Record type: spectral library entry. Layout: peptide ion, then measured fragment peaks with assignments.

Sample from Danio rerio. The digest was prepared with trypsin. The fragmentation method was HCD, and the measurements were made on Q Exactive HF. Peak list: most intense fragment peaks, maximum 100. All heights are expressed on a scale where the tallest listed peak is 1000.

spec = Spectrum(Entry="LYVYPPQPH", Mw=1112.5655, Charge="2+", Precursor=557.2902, peak_list=[(147.114, 89), (155.082, 103), (156.077, 78, "y1"), (165.048, 56), (170.061, 55), (173.129, 60), (175.119, 94), (177.103, 84), (182.944, 51), (197.661, 44), (202.107, 90), (217.509, 167), (217.536, 358), (219.149, 51), (226.119, 262), (235.120, 82, "y2-18"), (249.160, 306, "a2"), (253.129, 135, "y2"), (262.152, 50), (275.125, 106), (276.156, 56), (277.154, 453, "b2"), (278.162, 53), (288.150, 96, "y5^2+"), (303.991, 110), (311.207, 73), (323.172, 58, "int(PPQ)"), (333.187, 56), (339.202, 81), (347.115, 64), (347.194, 126), (356.121, 96), (357.238, 176), (364.651, 107), (368.117, 65), (376.223, 60, "b3"), (393.008, 73), (410.242, 134), (474.829, 52), (478.241, 138, "y4"), (485.269, 63), (496.178, 189), (504.780, 63), (542.286, 61), (543.753, 243), (575.292, 617, "y5"), (582.226, 246), (610.219, 1000), (646.323, 77), (657.351, 397), (660.383, 112), (678.873, 199), (703.356, 65), (727.404, 246), (728.297, 78), (738.359, 106, "y6"), (745.291, 388), (773.282, 207), (776.416, 66), (794.418, 98), (797.439, 79), (910.407, 133), (931.475, 137), (937.435, 65), (1115.614, 67)])
Posterior probability: 0.99

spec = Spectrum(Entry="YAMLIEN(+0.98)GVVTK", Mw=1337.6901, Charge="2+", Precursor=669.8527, peak_list=[(149.169, 138), (203.791, 157), (207.113, 521, "a2"), (217.138, 214, "int(ML-28)"), (235.108, 1000, "b2"), (245.132, 212, "int(ML)"), (248.160, 198, "y2"), (265.119, 188), (300.061, 182), (303.989, 865), (313.654, 172), (321.126, 179), (359.029, 169), (360.035, 219), (361.030, 381), (366.148, 584, "b3"), (479.230, 265, "b4"), (503.323, 262, "y5"), (536.110, 252), (618.345, 390, "y6"), (618.860, 189), (642.446, 188), (691.103, 392), (736.365, 241), (747.387, 654, "y7"), (785.894, 158), (859.488, 180), (860.466, 849, "y8"), (973.562, 488, "y9"), (974.535, 213), (1104.597, 188, "y10")])
Posterior probability: 0.98

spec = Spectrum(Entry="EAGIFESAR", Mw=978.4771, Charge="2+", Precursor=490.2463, peak_list=[(142.587, 13), (143.107, 20), (143.118, 197), (143.488, 12), (145.050, 26), (147.113, 30), (155.081, 71), (158.092, 25, "y1-17"), (165.046, 12), (173.092, 105, "a2"), (175.119, 73, "y1"), (183.077, 119, "b2-18"), (187.673, 13), (200.140, 17), (201.087, 29, "b2"), (206.103, 97), (209.104, 51), (212.103, 78), (213.033, 37), (233.165, 14), (240.099, 21, "b3-18"), (242.146, 17), (244.095, 18), (246.134, 1000), (250.126, 20), (258.108, 58, "b3"), (272.149, 50), (277.121, 19, "int(FE)"), (278.103, 13), (279.097, 15), (290.160, 225), (303.981, 52), (305.152, 27, "y5^2+"), (322.187, 18), (323.042, 16), (325.187, 271), (328.210, 59), (333.188, 187, "y3"), (343.198, 23), (353.182, 66, "b4-18"), (419.995, 15), (444.219, 18, "y4-18"), (454.746, 20), (462.230, 232, "y4"), (524.746, 16), (574.276, 20), (579.301, 14), (592.278, 27, "y5-17"), (609.186, 26), (609.299, 851, "y5"), (609.416, 17), (658.384, 28), (690.687, 19), (722.379, 45, "y6"), (762.358, 15), (771.472, 50), (779.404, 238, "y7")])
Posterior probability: 0.99